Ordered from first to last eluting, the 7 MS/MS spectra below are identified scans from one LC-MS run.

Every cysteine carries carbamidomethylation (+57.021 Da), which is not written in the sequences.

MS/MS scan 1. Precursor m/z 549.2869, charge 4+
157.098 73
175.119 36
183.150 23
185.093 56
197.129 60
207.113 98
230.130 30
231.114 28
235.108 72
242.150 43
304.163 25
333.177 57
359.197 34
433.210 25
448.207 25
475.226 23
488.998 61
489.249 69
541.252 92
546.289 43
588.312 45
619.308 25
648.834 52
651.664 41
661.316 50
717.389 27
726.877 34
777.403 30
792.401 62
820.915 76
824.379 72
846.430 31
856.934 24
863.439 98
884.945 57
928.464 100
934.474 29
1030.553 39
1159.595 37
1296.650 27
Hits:
1. AAVPSGASTGVHEALELRDGEK (prob. 99%)
Monoisotopic mass: 2193.1026 Da
Assignments: 242.15 = b3, 333.18 = y3, 359.20 = y6++, 448.21 = y4, 489.00 = y19++++, 489.25 = y19++++ 13C, 619.31 = y18+++, 648.83 = y11++, 651.66 = y19+++, 717.39 = y6, 726.88 = y13++, 777.40 = y14++, 820.92 = y15++, 846.43 = y7, 884.95 = y17++, 928.46 = y18++, 1030.55 = y9, 1159.60 = y10, 1296.65 = y11

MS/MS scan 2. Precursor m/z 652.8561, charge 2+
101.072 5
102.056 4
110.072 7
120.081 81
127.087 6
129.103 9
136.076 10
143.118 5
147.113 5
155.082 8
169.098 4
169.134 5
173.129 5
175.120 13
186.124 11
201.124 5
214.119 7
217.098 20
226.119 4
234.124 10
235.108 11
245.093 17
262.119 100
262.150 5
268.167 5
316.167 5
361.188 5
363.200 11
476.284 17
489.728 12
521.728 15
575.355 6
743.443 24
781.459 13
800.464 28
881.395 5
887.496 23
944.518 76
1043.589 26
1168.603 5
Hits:
1. FNVGSGPAVITSR (prob. 99%)
Monoisotopic mass: 1303.6884 Da
Assignments: 120.08 = imm F, 127.09 = int. GP-CO, 155.08 = int. GP, 169.10 = int. PA, 175.12 = y1, 186.12 = int. NV-CO, 214.12 = int. NV, 226.12 = int. GPA, 234.12 = a2, 245.09 = b2-NH3, 262.12 = b2, 262.15 = y2, 268.17 = int. PAV, 361.19 = b3, 363.20 = y3, 476.28 = y4, 575.36 = y5, 743.44 = y7, 800.46 = y8, 887.50 = y9, 944.52 = y10, 1043.59 = y11

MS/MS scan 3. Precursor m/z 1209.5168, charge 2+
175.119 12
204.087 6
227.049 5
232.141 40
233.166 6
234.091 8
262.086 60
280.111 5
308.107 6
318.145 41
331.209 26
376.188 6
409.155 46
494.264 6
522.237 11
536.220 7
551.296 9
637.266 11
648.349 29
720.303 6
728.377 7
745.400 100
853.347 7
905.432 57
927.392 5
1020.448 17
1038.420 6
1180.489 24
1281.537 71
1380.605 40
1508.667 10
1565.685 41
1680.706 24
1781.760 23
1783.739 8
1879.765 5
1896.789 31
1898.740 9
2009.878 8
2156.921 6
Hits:
1. TCFLDTDGQVTCDCPPGYVGR (prob. 99%)
Monoisotopic mass: 2417.0086 Da
Assignments: 175.12 = y1, 232.14 = y2, 234.09 = a2, 262.09 = b2, 280.11 = int. CF-CO, 308.11 = int. CF, 318.15 = int. PGY, 331.21 = y3, 376.19 = int. FLD, 409.16 = b3, 522.24 = b4, 536.22 = int. CFLD, 551.30 = y5, 637.27 = b5, 648.35 = y6, 720.30 = b6-H2O, 728.38 = y7-NH3, 745.40 = y7, 853.35 = b7, 905.43 = y8, 1038.42 = b9, 1180.49 = y10, 1281.54 = y11, 1380.61 = y12, 1508.67 = y13, 1565.69 = y14, 1680.71 = y15, 1781.76 = y16, 1879.77 = y17-NH3, 1896.79 = y17, 2009.88 = y18

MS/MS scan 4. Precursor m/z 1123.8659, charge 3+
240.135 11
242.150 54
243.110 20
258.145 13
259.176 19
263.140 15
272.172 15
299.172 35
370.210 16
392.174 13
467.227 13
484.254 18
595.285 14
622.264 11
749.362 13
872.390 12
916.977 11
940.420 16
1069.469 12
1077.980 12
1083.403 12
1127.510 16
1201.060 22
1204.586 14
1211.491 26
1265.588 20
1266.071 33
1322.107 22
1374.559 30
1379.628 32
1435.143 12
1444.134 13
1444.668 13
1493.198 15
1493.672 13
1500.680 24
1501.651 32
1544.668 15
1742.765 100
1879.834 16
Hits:
1. AGLQNQDLEFVQFHPTGIYGAGCLMTEGCR (prob. 99%)
Monoisotopic mass: 3368.5377 Da
Assignments: 242.15 = b3, 243.11 = int. QN, 299.17 = int. GLQ, 370.21 = b4, 392.17 = y3, 467.23 = b5-NH3, 484.25 = b5, 595.29 = b6-NH3, 622.26 = y5, 940.42 = y17++, 1069.47 = y19-NH3++, 1077.98 = y19++, 1127.51 = y20++, 1201.06 = y21++, 1211.49 = y11, 1265.59 = y22++, 1322.11 = y23++, 1374.56 = y12, 1379.63 = y24++, 1435.14 = y25-NH3++, 1500.68 = y26++, 1544.67 = y14, 1742.77 = y16, 1879.83 = y17

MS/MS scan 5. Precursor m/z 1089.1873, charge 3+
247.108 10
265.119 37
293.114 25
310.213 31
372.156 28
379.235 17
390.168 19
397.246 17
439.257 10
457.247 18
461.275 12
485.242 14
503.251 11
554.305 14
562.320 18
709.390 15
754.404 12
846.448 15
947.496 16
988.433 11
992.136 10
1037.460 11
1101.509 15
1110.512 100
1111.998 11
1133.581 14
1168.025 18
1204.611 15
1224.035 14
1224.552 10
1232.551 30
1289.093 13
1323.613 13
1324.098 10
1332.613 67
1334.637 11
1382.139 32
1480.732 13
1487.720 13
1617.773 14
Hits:
1. EYPIVSIEDPFDQDHFEAWTHFTSQVK (prob. 99%)
Monoisotopic mass: 3264.5040 Da
Assignments: 265.12 = a2, 293.11 = b2, 310.21 = int. PIV, 372.16 = b3-H2O, 390.17 = b3, 397.25 = int. PIVS, 461.28 = y4, 485.24 = b4-H2O, 503.25 = b4, 562.32 = y5, 709.39 = y6, 846.45 = y7, 947.50 = y8, 1101.51 = y18-H2O++, 1110.51 = y18++, 1133.58 = y9, 1168.03 = y19++, 1204.61 = y10, 1224.04 = y20-NH3++, 1232.55 = y20++, 1289.09 = y21++, 1323.61 = y22-H2O++, 1324.10 = y22-NH3++, 1332.61 = y22++, 1382.14 = y23++, 1480.73 = y12, 1617.77 = y13

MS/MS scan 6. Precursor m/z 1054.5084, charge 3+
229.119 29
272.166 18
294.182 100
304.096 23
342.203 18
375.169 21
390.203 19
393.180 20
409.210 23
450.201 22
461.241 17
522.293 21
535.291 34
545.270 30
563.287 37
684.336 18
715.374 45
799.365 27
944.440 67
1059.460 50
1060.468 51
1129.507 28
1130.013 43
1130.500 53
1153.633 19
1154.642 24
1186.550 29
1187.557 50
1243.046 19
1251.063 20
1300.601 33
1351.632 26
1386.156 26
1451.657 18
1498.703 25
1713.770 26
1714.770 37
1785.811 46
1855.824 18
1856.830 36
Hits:
1. AGYTGLVEIGMDVAASEFYKDGSYDLDFK (prob. 90%)
Monoisotopic mass: 3160.4587 Da
Assignments: 229.12 = int. VE, 294.18 = y2, 304.10 = int. GMD, 342.20 = int. LVE, 375.17 = b4-H2O, 393.18 = b4, 409.21 = y3, 450.20 = b5, 522.29 = y4, 535.29 = a6, 545.27 = b6-H2O, 563.29 = b6, 944.44 = y8, 1059.46 = y9, 1060.47 = y9 13C, 1129.51 = y20++, 1130.01 = y20++ 13C, 1187.56 = y10, 1713.77 = y14, 1714.77 = y14 13C, 1855.82 = y16, 1856.83 = y16 13C

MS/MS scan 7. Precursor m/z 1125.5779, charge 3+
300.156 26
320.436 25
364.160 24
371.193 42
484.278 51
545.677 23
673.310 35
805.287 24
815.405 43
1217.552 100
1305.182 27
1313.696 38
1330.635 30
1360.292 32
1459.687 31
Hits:
1. DALALISEAIEKAGYTGLVEIGMDVAASEFYK (prob. 90%)
Monoisotopic mass: 3373.7003 Da
Assignments: 300.16 = b3, 371.19 = b4, 484.28 = b5, 1217.55 = y11, 1330.64 = y12, 1459.69 = y13

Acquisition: The peptides result from digestion with trypsin. Run on Q Exactive HF.